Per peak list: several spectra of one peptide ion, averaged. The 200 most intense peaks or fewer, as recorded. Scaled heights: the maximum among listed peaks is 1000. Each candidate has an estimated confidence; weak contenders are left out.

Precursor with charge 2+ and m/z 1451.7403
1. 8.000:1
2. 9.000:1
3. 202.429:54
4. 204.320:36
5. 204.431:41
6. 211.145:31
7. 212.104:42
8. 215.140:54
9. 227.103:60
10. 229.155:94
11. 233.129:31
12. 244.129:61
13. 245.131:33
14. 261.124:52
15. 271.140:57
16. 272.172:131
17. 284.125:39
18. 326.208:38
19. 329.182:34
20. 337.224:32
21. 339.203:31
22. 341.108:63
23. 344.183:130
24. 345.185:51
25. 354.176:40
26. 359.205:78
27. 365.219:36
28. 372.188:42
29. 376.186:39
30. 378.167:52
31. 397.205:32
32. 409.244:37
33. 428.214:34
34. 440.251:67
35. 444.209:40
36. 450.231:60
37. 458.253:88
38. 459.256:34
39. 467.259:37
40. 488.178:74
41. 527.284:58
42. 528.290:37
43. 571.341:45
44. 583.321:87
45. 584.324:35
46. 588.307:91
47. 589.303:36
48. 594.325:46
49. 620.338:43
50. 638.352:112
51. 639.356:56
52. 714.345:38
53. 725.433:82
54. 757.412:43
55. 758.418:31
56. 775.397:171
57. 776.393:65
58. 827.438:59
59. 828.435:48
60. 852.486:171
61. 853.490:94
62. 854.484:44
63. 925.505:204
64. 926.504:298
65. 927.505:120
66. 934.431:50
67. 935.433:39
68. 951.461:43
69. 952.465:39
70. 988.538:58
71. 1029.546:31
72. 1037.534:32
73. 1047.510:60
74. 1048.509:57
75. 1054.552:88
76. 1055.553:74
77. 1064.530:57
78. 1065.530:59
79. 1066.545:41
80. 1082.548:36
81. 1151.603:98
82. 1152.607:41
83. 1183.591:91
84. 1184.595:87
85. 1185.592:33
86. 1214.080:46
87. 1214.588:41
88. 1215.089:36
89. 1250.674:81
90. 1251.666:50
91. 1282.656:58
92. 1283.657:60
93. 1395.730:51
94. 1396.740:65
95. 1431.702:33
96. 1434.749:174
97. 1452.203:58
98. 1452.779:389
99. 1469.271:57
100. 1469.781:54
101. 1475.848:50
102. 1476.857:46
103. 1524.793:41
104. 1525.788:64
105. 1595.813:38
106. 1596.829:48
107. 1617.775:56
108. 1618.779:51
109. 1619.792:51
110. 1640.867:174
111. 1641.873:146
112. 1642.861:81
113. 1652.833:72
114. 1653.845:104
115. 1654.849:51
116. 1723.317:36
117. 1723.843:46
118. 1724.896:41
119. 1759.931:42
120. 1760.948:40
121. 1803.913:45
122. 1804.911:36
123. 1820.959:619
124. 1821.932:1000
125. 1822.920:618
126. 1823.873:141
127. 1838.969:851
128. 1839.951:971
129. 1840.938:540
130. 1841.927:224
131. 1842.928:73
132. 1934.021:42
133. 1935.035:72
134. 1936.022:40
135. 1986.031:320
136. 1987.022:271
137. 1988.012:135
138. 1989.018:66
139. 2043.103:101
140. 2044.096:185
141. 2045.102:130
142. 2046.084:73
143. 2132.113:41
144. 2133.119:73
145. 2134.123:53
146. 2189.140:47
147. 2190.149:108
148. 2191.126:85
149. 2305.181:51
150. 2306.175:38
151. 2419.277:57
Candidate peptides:
1) NGVTLNDGPTLPAGAELVEEPAWLWPR, almost certain
Molecular formula: C132H200N34O40 | Explained intensity: 35% | Residues the ladder does not order: N1-V3, L5-D7, P9-T10, P12-A13, P21-A22, P26-R27
Fragment annotation: y2 272.172, y3 458.253, y4 571.341, y5 757.412, y7 925.505, y8 1054.552, y9 1183.591, y10 1282.656, y11 1395.730, y12 1524.793, y13 1595.813, y14 1652.833, y16 1820.959, y17 1934.021, y19 2132.113, y20 2189.140, b3 271.140, b4 372.188, b7 714.345, b11 1082.548, y8-NH3 1037.534, y16-NH3 1803.913, b4-H2O 354.176, b5-H2O 467.259, b10-H2O 951.461, b11-H2O 1064.530, b11-NH3 1065.530, internal-TLN 329.182, internal-LPAG 339.203, internal-PTLP 409.244, internal-TLND 444.209, y3 iso1 459.256, y5 iso1 758.418, b10-H2O iso1 952.465, y8 iso1 1055.553, b11-NH3 iso1 1066.545, y9 iso1 1184.595, y9 iso2 1185.592, y10 iso1 1283.657, y11 iso1 1396.740, y12 iso1 1525.788, y13 iso1 1596.829, y14 iso1 1653.845, y14 iso2 1654.849, y16-NH3 iso1 1804.911, y16 iso1 1821.932, y16 iso2 1822.920, y17 iso1 1935.035, y17 iso2 1936.022, y19 iso1 2133.119, y19 iso2 2134.123, y20 iso1 2190.149, y20 iso2 2191.126

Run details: Derived from Escherichia coli. Note that fragmentation was by HCD.